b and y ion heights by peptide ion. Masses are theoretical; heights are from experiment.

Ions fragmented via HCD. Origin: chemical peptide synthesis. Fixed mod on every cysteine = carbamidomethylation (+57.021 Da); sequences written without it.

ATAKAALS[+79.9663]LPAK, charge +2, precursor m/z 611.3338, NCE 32
850.443   12 y_8; 779.406   5 y_7; 627.382   8 b_7; 525.291   8 y_10++; 514.298   13 b_6
489.773   6 y_9++; 443.261   31 b_5; 428.287   14 y_4; 372.224   14 b_4; 315.203   100 y_3
218.150   8 y_2; 173.092   21 b_2; 147.113   56 y_1

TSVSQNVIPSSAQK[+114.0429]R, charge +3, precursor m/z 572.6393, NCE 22
1013.526   1 b_10; 1000.553   6 y_8; 887.469   100 y_7; 829.441   10 b_8; 807.932   4 y_14++
790.417   6 y_6; 764.416   25 y_13++; 716.357   36 b_7; 714.881   29 y_12++; 703.385   8 y_5
671.365   4 y_11++; 617.289   9 b_6; 616.353   4 y_4; 607.336   4 y_10++; 545.315   4 y_3
500.780   11 y_8++; 444.238   90 y_7++; 417.257   1 y_2; 375.187   2 b_4; 352.196   2 y_5++
288.155   2 b_3; 189.087   11 b_2; 175.119   2 y_1

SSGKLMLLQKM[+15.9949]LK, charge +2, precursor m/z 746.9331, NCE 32
1133.678   41 y_9; 1086.634   16 b_10; 1020.594   75 y_8; 889.554   54 y_7; 830.480   12 b_8
776.470   55 y_6; 717.396   39 b_7; 663.386   32 y_5; 659.901   16 y_11++; 631.390   20 y_10++
604.312   43 b_6; 535.327   29 y_4; 473.272   100 b_5; 445.281   14 y_7++; 407.232   52 y_3
360.188   43 b_4; 359.202   9 b_7++; 260.197   18 y_2; 147.113   36 y_1

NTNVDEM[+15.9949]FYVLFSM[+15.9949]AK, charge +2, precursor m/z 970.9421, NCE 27
1725.786   12 y_14; 1611.743   27 y_13; 1512.675   100 y_12; 1397.648   27 y_11; 1342.598   5 b_11
1268.605   41 y_10; 1229.514   6 b_10; 1130.446   4 b_9; 1121.570   47 y_9; 974.502   49 y_8
811.438   48 y_7; 712.370   81 y_6; 673.279   6 b_6; 599.286   69 y_5; 544.236   4 b_5
452.217   67 y_4; 429.209   41 b_4; 365.185   12 y_3; 330.141   45 b_3; 218.150   5 y_2
216.098   90 b_2; 147.113   5 y_1

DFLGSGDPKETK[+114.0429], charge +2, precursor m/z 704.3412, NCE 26
1147.527   9 b_11; 1145.580   16 y_10; 1046.479   6 b_10; 1032.496   100 y_9; 975.474   29 y_8
888.442   31 y_7; 831.421   9 y_6; 716.394   97 y_5; 692.289   12 b_7; 646.828   7 y_11++
619.341   2 y_4; 577.262   3 b_6; 573.293   51 y_10++; 520.240   10 b_5; 516.751   12 y_9++
491.246   3 y_3; 488.241   5 y_8++; 433.208   14 b_4; 376.187   28 b_3; 362.203   11 y_2
263.103   86 b_2; 261.156   19 y_1

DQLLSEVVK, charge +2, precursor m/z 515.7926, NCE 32
787.492   54 y_7; 674.408   54 y_6; 561.324   40 y_5; 474.292   6 y_4; 470.261   1 b_4
357.177   17 b_3; 345.250   9 y_3; 246.181   14 y_2; 244.093   100 b_2; 147.113   13 y_1

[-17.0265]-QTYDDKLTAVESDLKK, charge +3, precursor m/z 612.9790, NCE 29
1118.536   5 b_10; 1103.631   2 y_10; 1019.468   29 b_9; 990.547   8 y_9; 948.431   13 b_8
889.499   22 y_8; 847.383   20 b_7; 818.462   35 y_7; 812.925   6 y_14++; 734.299   8 b_6
731.393   18 y_13++; 719.393   100 y_6; 673.880   13 y_12++; 624.293   1 b_11++; 616.366   7 y_11++
606.204   8 b_5; 590.351   62 y_5; 559.772   2 b_10++; 552.319   2 y_10++; 510.238   3 b_9++
503.319   10 y_4; 495.777   8 y_9++; 491.177   6 b_4; 474.719   20 b_8++; 445.253   14 y_8++
409.735   33 y_7++; 388.292   16 y_3; 376.150   3 b_3; 360.200   10 y_6++; 295.679   8 y_5++
275.208   12 y_2; 213.087   4 b_2; 147.113   11 y_1

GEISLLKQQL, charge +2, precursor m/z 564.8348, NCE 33
997.568   4 b_9; 942.598   6 y_8; 869.509   12 b_8; 829.514   46 y_7; 742.482   20 y_6
741.451   2 b_7; 629.398   52 y_5; 613.356   8 b_6; 516.314   67 y_4; 500.271   14 b_5
499.287   21 b_9++; 435.258   2 b_8++; 388.219   19 y_3; 387.187   28 b_4; 371.745   2 y_6++
300.155   32 b_3; 260.160   10 y_2; 187.071   100 b_2; 132.102   17 y_1

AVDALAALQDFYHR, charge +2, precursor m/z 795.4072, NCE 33
1419.702   12 y_12; 1415.695   1 b_13; 1304.675   6 y_11; 1233.637   25 y_10; 1120.553   100 y_9
1049.516   84 y_8; 978.479   55 y_7; 865.395   47 y_6; 737.337   25 y_5; 725.419   3 b_8
710.354   7 y_12++; 652.841   5 y_11++; 622.310   33 y_4; 617.322   7 y_10++; 612.335   15 b_7
560.780   9 y_9++; 541.298   18 b_6; 525.262   5 y_8++; 489.743   3 y_7++; 475.241   13 y_3
470.261   20 b_5; 357.177   72 b_4; 312.178   13 y_2; 286.140   72 b_3; 175.119   23 y_1
171.113   22 b_2

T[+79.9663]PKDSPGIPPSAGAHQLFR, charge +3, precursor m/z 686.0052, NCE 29
1180.622   7 y_11; 1083.569   14 y_10; 986.517   4 y_9; 899.485   3 y_8; 876.386   19 b_8
828.448   4 y_7; 825.423   1 y_16++; 767.910   1 y_15++; 763.302   5 b_7; 724.394   3 y_14++
700.389   2 y_5; 590.815   100 y_11++; 563.330   1 y_4; 542.288   9 y_10++; 493.762   2 y_9++
450.246   1 y_8++; 414.727   1 y_7++; 350.698   2 y_5++; 175.119   1 y_1